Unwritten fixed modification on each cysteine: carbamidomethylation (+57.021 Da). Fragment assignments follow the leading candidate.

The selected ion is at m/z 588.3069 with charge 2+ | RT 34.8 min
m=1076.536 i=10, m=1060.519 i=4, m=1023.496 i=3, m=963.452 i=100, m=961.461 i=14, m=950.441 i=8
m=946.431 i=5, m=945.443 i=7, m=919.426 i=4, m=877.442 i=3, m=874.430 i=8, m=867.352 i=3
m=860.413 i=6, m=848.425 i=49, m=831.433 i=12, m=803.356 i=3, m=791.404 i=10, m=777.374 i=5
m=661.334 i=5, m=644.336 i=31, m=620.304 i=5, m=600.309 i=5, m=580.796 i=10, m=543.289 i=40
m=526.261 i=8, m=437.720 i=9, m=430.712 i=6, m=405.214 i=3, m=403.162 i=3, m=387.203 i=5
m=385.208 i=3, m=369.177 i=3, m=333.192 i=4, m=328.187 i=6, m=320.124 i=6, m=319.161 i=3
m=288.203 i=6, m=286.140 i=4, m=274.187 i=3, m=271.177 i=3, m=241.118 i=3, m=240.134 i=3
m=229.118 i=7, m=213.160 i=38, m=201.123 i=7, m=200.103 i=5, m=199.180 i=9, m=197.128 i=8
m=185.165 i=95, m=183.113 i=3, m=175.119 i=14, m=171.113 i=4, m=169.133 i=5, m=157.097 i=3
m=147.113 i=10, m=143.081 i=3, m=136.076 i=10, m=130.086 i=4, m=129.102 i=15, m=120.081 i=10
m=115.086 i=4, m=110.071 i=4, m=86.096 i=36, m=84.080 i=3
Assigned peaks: y1 175.119; y4 543.289; y5 644.336; y6 791.404; y7 848.425; y8 963.452; y9 1076.536; b2 213.160; b3 328.187; b4 385.208; y4-NH3 526.261; y6-H2O(2+) 387.203; y8-H2O 945.443; y8-NH3 946.431; a2 185.165; internal-LD-CO 201.123; internal-LD 229.118; internal-PE[Methyl] 241.118; internal-LDG 286.140; internal-DGF 320.124; internal-PE[Methyl]Q 369.177; immonium L/I 86.096; immonium F 120.081
Peptide call: VLDGFTPE[Methyl]QR (probable, 85%); another sequence or form (outside chance, 15%)
Elemental formula: C52H82N14O17
Precursor mass error: +0.9 ppm
Cleavages seen: 7 of 9
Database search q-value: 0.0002
Neutral mass: 1174.599 Da

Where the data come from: Organism(s): Prevotella intermedia ATCC 25611 = DSM 20706. Sample conditions: strain: ATCC 25611; medium: brain-heart infusion and tryptic soy broth with hemin, vitamin K and cysteine; time: 24 h growth. Proteins were proteolysed with trypsin. The mass spectrometer was Orbitrap Fusion Lumos.